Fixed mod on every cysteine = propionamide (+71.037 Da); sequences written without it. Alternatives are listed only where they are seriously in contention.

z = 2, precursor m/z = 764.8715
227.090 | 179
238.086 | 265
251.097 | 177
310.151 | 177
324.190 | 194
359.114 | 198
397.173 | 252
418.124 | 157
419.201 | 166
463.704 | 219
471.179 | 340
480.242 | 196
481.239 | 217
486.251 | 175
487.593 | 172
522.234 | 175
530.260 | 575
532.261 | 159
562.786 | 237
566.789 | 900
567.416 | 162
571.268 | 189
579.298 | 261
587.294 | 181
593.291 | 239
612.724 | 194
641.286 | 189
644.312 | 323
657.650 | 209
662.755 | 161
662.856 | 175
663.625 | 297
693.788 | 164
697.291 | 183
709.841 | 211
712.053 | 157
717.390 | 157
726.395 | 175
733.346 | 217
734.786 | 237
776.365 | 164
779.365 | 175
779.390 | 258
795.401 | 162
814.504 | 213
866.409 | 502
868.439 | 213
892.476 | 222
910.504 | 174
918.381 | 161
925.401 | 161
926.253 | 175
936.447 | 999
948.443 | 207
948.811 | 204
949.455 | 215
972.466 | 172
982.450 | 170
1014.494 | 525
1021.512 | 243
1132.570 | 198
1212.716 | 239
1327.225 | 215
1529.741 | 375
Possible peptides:
1) (pyro)-QGDLPVASFTPEER, probability 0.60
Observed mass: 1527.728 Da
Annotated peaks:
227.090 | 179 = unknown
238.086 | 265 = unknown
251.097 | 177 = unknown
310.151 | 177 = unknown
324.190 | 194 = unknown
359.114 | 198 = unknown
397.173 | 252 = b4
418.124 | 157 = unknown
419.201 | 166 = unknown
463.704 | 219 = unknown
471.179 | 340 = unknown
480.242 | 196 = unknown
481.239 | 217 = unknown
486.251 | 175 = unknown
487.593 | 172 = unknown
522.234 | 175 = unknown
530.260 | 575 = y4
532.261 | 159 = unknown
562.786 | 237 = unknown
566.789 | 900 = y10^2+
567.416 | 162 = unknown
571.268 | 189 = unknown
579.298 | 261 = unknown
587.294 | 181 = unknown
593.291 | 239 = b6
612.724 | 194 = unknown
641.286 | 189 = unknown
644.312 | 323 = unknown
657.650 | 209 = unknown
662.755 | 161 = unknown
662.856 | 175 = unknown
663.625 | 297 = unknown
693.788 | 164 = unknown
697.291 | 183 = unknown
709.841 | 211 = unknown
712.053 | 157 = unknown
717.390 | 157 = unknown
726.395 | 175 = unknown
733.346 | 217 = unknown
734.786 | 237 = unknown
776.365 | 164 = unknown
779.365 | 175 = unknown
779.390 | 258 = unknown
795.401 | 162 = unknown
814.504 | 213 = unknown
866.409 | 502 = unknown
868.439 | 213 = unknown
892.476 | 222 = unknown
910.504 | 174 = unknown
918.381 | 161 = unknown
925.401 | 161 = unknown
926.253 | 175 = unknown
936.447 | 999 = y8
948.443 | 207 = unknown
948.811 | 204 = unknown
949.455 | 215 = unknown
972.466 | 172 = unknown
982.450 | 170 = b10-17
1014.494 | 525 = unknown
1021.512 | 243 = unknown
1132.570 | 198 = y10
1212.716 | 239 = unknown
1327.225 | 215 = unknown
1529.741 | 375 = unknown

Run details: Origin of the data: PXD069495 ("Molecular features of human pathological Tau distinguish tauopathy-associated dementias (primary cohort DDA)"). The sample was obtained from Homo sapiens. The sample: material: cerebral cortex; clinical group: Alzheimer disease; extract: sarkosyl-insoluble fraction. Protease used: trypsin. The instrument was timsTOF Pro.